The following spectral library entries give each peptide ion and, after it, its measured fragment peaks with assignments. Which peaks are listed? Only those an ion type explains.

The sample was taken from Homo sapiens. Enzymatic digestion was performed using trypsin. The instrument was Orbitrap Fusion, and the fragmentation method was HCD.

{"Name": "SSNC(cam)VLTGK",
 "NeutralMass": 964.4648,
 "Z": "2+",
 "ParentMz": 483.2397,
 "ms2": [[129.102,1.00,"y1-H2O"],[305.181,0.60,"y3"],[418.266,0.49,"y4"],[147.112,0.33,"y1"],[147.076,0.31,"a2"],[517.334,0.27,"y5"],[204.134,0.25,"y2"],[677.365,0.23,"y6"],[791.404,0.21,"y7"],[130.086,0.17,"y1-NH3"],[175.071,0.14,"b2"],[374.152,0.13,"int(NC(cam)V)"]]}
Certainty: high